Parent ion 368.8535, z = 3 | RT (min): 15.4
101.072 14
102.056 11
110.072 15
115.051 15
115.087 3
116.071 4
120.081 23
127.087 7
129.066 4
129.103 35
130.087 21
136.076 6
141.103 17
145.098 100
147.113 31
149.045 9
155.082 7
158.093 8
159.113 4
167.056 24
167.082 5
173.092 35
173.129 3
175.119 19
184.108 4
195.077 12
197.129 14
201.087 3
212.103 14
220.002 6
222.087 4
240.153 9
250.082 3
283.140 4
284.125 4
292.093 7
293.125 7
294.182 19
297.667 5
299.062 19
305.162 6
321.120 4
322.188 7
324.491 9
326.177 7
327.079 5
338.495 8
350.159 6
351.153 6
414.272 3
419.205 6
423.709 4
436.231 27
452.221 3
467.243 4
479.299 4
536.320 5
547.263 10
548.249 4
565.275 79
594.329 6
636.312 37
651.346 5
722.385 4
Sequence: NPNAGDK(gg)FK
P(correct): 0.98
Other contenders: none close
Mods: a diglycine remnant of ubiquitin on K7 | Formula: C47H73N15O16 | Monoisotopic mass: 1103.5360 Da | Precursor error: +2.4 ppm | Share of listed intensity explained: 22% | Cleavages seen: 5 of 8 | Protein: DnaJ homolog subfamily A member 2 (DNAJA2, O60884) | Position in protein: 40-48 | Taxon: Homo sapiens | Order taken from the database: N1-P2, N3-G5
Ion assignments:
120.081  F immonium
129.103  y(1)-H2O
130.087  y(1)-NH3
147.113  y(1)
184.108  a(2)
195.077  b(2)-NH3
212.103  b(2)
294.182  y(2)
326.177  y(4)^2
536.320  y(3)
651.346  y(4)

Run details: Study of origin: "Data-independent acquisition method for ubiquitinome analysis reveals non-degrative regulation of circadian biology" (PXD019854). The material is from Homo sapiens. Conditions of this sample: strain: U2OS; material: cells; treatment: MG132 (proteasome inhibitor); dose: 10 µM; time: 4 h; medium: DMEM with 10% fetal bovine serum; extract: diGly (K-ε-GG) antibody enrichment; fraction: pool P1. Cleaved with trypsin. MS/MS on Q Exactive, fragmentation by HCD.